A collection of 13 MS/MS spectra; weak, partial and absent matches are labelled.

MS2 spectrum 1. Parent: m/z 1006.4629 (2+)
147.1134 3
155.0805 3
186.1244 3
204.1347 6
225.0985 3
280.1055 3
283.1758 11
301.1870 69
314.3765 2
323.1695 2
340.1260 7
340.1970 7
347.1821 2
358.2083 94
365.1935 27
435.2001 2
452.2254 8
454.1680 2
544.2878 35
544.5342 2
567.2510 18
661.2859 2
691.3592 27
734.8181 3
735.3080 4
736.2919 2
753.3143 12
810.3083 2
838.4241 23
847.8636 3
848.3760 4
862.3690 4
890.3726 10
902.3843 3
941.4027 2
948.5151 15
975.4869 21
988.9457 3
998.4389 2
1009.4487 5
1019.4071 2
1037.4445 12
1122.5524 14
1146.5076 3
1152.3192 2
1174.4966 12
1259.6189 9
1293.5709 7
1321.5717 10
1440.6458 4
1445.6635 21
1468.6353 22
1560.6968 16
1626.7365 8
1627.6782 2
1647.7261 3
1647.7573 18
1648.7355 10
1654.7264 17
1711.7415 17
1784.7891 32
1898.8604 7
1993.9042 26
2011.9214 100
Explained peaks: 147.1134 = y1 +K | 204.1347 = y2 +G | 301.1870 = y3 +P | 358.2083 = y4 +G | 544.2878 = y5 +W | 691.3592 = y6 +F | 838.4241 = y7 +F | 975.4869 = y8 +H | 1122.5524 = y9 +F | 1259.6189 = y10 +H | 1445.6635 = y12 +GE | 1560.6968 = y13 +D | 1647.7261 = y14 +S | 1784.7891 = y15 +H | 1898.8604 = y16 +N | 365.1935 = b3 +INH | 452.2254 = b4 +S | 567.2510 = b5 +D | 753.3143 = b7 +GE | 890.3726 = b8 +H | 1037.4445 = b9 +F | 1174.4966 = b10 +H | 1321.5717 = b11 +F | 661.2859 = b11++ | 1468.6353 = b12 +F | 734.8181 = b12++ | 1654.7264 = b13 +W | 1711.7415 = b14 +G | 186.1244 = y2-H2O | 283.1758 = y3-H2O | 340.1970 = y4-H2O | 941.4027 = y16-NH3++ | 347.1821 = b3-H2O | 435.2001 = b4-NH3 | 735.3080 = b7-H2O | 736.2919 = b7-NH3 | 847.8636 = b14-NH3++ | 1009.4487 = a9 | 1146.5076 = a10 | 1293.5709 = a11 | 1440.6458 = a12 | 2011.9214 = precursor | 155.0805 = internal-GP | 225.0985 = internal-HS | 340.1260 = internal-HSD | 454.1680 = internal-NHSD
Putative IDs: {"INHSDGEHFHFFWGPGK": "99%"}
Intensity explained: 87%
From protein: Putative 4Fe-4S ferredoxin iron-sulfur binding domain protein (NVIE_023810, A0A060HU55)

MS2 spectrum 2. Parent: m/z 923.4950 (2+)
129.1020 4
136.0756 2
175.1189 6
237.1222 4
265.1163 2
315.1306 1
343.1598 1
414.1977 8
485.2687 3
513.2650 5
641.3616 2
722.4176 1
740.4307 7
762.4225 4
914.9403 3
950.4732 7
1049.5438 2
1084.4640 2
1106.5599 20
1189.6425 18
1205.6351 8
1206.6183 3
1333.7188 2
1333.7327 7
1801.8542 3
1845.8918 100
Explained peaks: 175.1189 = y1 +R | 950.4732 = y9 | 1049.5438 = y10 +V | 1106.5599 = y11 +G | 1205.6351 = y12 +V | 1333.7188 = y13 +K | 343.1598 = b4 | 414.1977 = b5 +A | 513.2650 = b6 +V | 641.3616 = b7 +K | 740.4307 = b8 +V | 722.4176 = b8-H2O | 485.2687 = a6
Putative IDs: {"AGVDAVKVGVGSGSIC(+57.02)ITR": "90%"}
Intensity explained: 32%
From protein: Inosine-5'-monophosphate dehydrogenase (guaB, A0A060HU17)

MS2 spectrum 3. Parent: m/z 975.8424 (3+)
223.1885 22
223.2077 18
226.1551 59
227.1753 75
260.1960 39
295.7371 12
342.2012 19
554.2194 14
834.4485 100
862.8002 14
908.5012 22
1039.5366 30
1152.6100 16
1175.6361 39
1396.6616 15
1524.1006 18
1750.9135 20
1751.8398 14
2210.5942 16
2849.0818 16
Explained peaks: 260.1960 = y2 +LK | 908.5012 = y7 | 1039.5366 = y8 +M | 1152.6100 = y9 +L | 1396.6616 = y11 +ED | 227.1753 = b2 +LL | 342.2012 = b3 +D | 1175.6361 = b10 | 226.1551 = internal-PK
Putative IDs: {"LLDPPLHEFLPKEEDLMMQIFELK": "90%"}
Intensity explained: 54%
From protein: pyruvate, phosphate dikinase (ppdK, A0A060HQ59)

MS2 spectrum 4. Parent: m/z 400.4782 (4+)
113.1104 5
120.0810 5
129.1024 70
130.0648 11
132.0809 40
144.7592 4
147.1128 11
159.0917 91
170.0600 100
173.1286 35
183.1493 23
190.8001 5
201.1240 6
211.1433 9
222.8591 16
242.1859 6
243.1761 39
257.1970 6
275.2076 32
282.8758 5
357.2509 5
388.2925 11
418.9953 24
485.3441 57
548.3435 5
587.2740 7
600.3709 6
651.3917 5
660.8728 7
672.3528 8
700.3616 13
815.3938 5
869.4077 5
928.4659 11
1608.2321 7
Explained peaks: 147.1128 = y1 +K | 275.2076 = y2 +K | 388.2925 = y3 +I | 485.3441 = y4 +P | 243.1761 = y4++ | 600.3709 = y5 +D | 129.1024 = y1-H2O | 257.1970 = y2-H2O | 869.4077 = b7-NH3 | 159.0917 = immonium W
Putative IDs: {"WLDREVSLDPIKK": "90%"}
Intensity explained: 47%
From protein: Ketol-acid reductoisomerase (NADP(+)) (ilvC, A0A060HPS6)

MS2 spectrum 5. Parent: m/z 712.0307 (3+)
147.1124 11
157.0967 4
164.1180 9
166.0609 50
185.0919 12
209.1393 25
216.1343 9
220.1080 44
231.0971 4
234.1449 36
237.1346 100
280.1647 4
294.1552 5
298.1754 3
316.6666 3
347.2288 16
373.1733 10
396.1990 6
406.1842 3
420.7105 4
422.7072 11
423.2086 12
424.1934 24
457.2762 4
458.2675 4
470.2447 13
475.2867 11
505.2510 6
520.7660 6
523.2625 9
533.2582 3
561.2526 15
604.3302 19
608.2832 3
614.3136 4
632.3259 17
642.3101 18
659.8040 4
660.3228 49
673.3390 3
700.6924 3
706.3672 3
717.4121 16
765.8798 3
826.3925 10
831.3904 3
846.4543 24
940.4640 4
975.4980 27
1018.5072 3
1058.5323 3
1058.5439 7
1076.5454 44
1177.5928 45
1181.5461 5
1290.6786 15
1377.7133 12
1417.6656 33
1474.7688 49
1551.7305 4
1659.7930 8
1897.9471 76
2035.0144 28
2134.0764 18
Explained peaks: 147.1124 = y1 +K | 234.1449 = y2 +S | 347.2288 = y3 +L | 475.2867 = y4 +Q | 604.3302 = y5 +E | 717.4121 = y6 +I | 846.4543 = y7 +E | 975.4980 = y8 +E | 1076.5454 = y9 +T | 1177.5928 = y10 +T | 1290.6786 = y11 +L | 1377.7133 = y12 +S | 1474.7688 = y13 +P | 614.3136 = y16+++ +QTH | 1897.9471 = y17 +G | 2035.0144 = y18 +H | 237.1346 = b2 +VH | 294.1552 = b3 +G | 523.2625 = b5 +QT | 660.3228 = b6 +H | 422.7072 = b8++ +PS | 1058.5323 = b10 +LT | 1417.6656 = b13 +TEE | 765.8798 = b14++ +I | 1659.7930 = b15 +E | 216.1343 = y2-H2O | 457.2762 = y4-H2O | 505.2510 = b5-H2O | 642.3101 = b6-H2O | 826.3925 = b8-H2O | 940.4640 = b9-NH3 | 470.2447 = b9-H2O++ | 520.7660 = b10-H2O++ | 209.1393 = a2 | 632.3259 = a6 | 2134.0764 = precursor | 157.0967 = internal-PS-CO | 185.0919 = internal-PS | 231.0971 = internal-TE | 280.1647 = internal-PSL-H2O | 298.1754 = internal-PSL | 424.1934 = internal-HGQT
Putative IDs: {"VHGQTHPSLTTEEIEQLSK": "99%"}
Intensity explained: 81%
From protein: ORC1-type DNA replication protein (cdc6-1, A0A060HGN6)

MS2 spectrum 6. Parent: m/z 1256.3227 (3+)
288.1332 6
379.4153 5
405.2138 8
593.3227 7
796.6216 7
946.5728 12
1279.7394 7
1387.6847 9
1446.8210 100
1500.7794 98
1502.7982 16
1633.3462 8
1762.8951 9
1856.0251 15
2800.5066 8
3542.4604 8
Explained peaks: 1446.8210 = y12 | 405.2138 = b4 | 1387.6847 = b14 | 1500.7794 = b15 +I
Putative IDs: {"VFSAVAQAGADRVDIPDTVGYSTPQYITELVKEVK": "60%"}

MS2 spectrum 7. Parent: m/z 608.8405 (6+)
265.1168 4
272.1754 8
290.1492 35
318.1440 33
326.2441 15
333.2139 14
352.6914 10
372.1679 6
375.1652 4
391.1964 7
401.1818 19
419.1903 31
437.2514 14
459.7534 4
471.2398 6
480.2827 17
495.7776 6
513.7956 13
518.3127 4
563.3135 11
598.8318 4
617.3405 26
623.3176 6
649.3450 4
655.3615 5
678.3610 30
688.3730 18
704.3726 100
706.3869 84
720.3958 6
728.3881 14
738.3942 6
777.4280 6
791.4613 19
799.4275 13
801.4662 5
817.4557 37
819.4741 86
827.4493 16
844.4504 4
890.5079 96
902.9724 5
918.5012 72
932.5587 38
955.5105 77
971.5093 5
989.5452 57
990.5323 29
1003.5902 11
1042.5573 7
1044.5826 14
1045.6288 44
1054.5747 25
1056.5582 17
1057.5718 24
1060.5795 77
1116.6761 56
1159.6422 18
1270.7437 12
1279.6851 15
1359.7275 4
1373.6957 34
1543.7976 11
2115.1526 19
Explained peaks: 333.2139 = y3 +VSK | 480.2827 = y4 +F | 617.3405 = y5 +H | 704.3726 = y6 +S | 352.6914 = y6++ | 817.4557 = y7 +I | 918.5012 = y8 +T | 459.7534 = y8++ | 989.5452 = y9 +A | 1060.5795 = y10 +A | 1159.6422 = y11 +V | 902.9724 = y17++ | 1057.5718 = y20++ +PVL | 326.2441 = b3 +IIV | 932.5587 = b9 | 1045.6288 = b10 +I | 1116.6761 = b11 +A | 1270.7437 = b13 +PG | 1042.5573 = y10-H2O | 265.1168 = internal-YT | 318.1440 = internal-PGY | 372.1679 = internal-SHF | 419.1903 = internal-PGYT | 437.2514 = internal-VISH
Putative IDs: {"IIVISHPTAIAPGYTPVLHAHTAQVAATISHFVSK": "90%"}
Intensity explained: 48%
From protein: Elongation factor 1-alpha (ef1a, A0A060HQ54)

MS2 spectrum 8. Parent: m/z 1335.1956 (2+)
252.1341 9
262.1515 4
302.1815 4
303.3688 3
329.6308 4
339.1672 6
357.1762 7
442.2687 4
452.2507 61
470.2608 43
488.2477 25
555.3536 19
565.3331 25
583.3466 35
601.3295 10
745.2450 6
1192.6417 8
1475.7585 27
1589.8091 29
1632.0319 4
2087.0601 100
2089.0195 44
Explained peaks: 262.1515 = y2 +SR | 488.2477 = y4 +PE | 601.3295 = y5 +L | 1192.6417 = y10 | 1475.7585 = y13 +PAD | 1589.8091 = y14 +N | 2087.0601 = y19 | 357.1762 = b4 | 470.2608 = b5 +L | 583.3466 = b6 +I | 339.1672 = b4-H2O | 452.2507 = b5-H2O | 565.3331 = b6-H2O | 442.2687 = a5 | 555.3536 = a6
Putative IDs: {"SPATLIPETAVNPADMAYIILPESR": "90%"}
Intensity explained: 84%
From protein: 4a-hydroxytetrahydrobiopterin dehydratase (NVIE_025930, A0A060HK06)

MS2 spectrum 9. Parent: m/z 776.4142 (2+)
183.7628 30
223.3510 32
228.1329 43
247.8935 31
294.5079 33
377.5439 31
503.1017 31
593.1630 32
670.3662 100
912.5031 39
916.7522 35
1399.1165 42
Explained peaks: 670.3662 = y6 | 912.5031 = y8 +KN | 228.1329 = b2 +NI
Putative IDs: {"NIFQHKNPPAMVR": "90%"}
Intensity explained: 38%
From protein: 2-amino-3,7-dideoxy-D-threo-hept-6-ulosonate synthase (aroGFH, A0A060HNK9)

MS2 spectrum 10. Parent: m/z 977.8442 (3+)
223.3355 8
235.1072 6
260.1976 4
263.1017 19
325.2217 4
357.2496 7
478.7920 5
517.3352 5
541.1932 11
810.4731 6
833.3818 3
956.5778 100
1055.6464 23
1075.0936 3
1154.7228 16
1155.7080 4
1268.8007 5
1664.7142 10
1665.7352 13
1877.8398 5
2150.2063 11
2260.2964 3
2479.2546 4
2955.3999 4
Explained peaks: 260.1976 = y2 +LK | 517.3352 = y4 +EK | 956.5778 = y8 | 478.7920 = y8++ | 1055.6464 = y9 +V | 1154.7228 = y10 +V | 1075.0936 = y19++ | 263.1017 = b2 +FD | 541.1932 = b4 +YD | 1664.7142 = b14 | 235.1072 = a2 | 325.2217 = internal-PVK
Putative IDs: {"FDYDEISNILHDMAIVVPVKDEKLK": "90%"}
Intensity explained: 74%
From protein: Mannosyl-3-phosphoglycerate synthase (mngA, A0A060HDM7)

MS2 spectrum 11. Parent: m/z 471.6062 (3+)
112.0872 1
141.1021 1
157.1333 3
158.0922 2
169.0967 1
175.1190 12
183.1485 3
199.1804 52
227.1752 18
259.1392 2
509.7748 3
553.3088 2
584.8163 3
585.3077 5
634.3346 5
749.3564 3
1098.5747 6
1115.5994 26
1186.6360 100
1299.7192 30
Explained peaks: 175.1190 = y1 +R | 634.3346 = y5 | 749.3564 = y6 +D | 509.7748 = y8++ +IR | 1115.5994 = y9 +P | 1186.6360 = y10 +A | 1299.7192 = y11 +I | 227.1752 = b2 +II | 158.0922 = y1-NH3 | 259.1392 = y2-NH3 | 1098.5747 = y9-NH3 | 584.8163 = y10-H2O++ | 585.3077 = y10-NH3++ | 199.1804 = a2 | 141.1021 = internal-AP-CO | 169.0967 = internal-AP | 112.0872 = immonium R-NH3
Putative IDs: {"IIAPIRDMNLTR": "99%"}
Intensity explained: 97%
From protein: Argininosuccinate synthase (argG, A0A060HL48)

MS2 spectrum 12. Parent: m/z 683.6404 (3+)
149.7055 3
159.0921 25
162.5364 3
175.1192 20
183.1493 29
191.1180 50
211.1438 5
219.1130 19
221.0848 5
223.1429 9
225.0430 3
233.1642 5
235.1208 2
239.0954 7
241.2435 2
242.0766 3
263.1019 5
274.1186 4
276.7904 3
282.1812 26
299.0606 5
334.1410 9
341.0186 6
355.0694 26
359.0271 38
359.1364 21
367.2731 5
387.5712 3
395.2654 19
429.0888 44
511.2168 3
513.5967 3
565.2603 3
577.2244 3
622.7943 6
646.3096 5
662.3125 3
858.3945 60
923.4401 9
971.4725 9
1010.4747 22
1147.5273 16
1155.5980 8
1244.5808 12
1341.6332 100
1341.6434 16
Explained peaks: 175.1192 = y1 +R | 923.4401 = y8 | 1010.4747 = y9 +S | 1147.5273 = y10 +H | 1244.5808 = y11 +P | 622.7943 = y11++ | 1341.6332 = y12 +P | 858.3945 = y15++ +WGM | 219.1130 = b2 +AF | 334.1410 = b3 +D | 565.2603 = y10-H2O++ | 511.2168 = b9-H2O++ | 191.1180 = a2 | 235.1208 = internal-PH | 263.1019 = internal-FD | 359.1364 = internal-DWG | 159.0921 = immonium W
Putative IDs: {"AFDWGMPPHSGWGLGYDR": "90%"}
Intensity explained: 56%
From protein: Aspartate--tRNA(Asp) ligase (aspS1, A0A060HLS2)

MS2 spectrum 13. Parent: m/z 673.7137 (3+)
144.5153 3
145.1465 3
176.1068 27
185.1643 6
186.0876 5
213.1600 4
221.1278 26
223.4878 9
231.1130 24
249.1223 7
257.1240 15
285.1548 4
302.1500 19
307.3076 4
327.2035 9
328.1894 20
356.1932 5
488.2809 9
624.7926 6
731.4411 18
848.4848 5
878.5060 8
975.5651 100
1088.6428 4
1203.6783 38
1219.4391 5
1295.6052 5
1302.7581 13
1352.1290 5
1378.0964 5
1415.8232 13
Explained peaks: 731.4411 = y6 | 878.5060 = y7 +F | 975.5651 = y8 +P | 488.2809 = y8++ | 1088.6428 = y9 +L | 1203.6783 = y10 +D | 1302.7581 = y11 +V | 1415.8232 = y12 +L | 249.1223 = b2 +FT | 231.1130 = b2-H2O | 302.1500 = b3-H2O | 221.1278 = a2 | 185.1643 = internal-VL-CO | 186.0876 = internal-AN | 213.1600 = internal-VL | 257.1240 = internal-AAN | 285.1548 = internal-ANV | 327.2035 = internal-NVL | 356.1932 = internal-AANV
Putative IDs: {"FTAANVLVDLPFSEIVKR": "90%"}
Intensity explained: 77%
From protein: Uncharacterized protein (NVIE_010650, A0A060HNZ6)

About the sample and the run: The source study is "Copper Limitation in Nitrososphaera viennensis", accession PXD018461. The sample is from Nitrososphaera viennensis EN76. Peptides were produced with trypsin as the protease. The peptides were measured on Q Exactive Plus. The software merged each recognised isotope cluster into one peak at charge 1.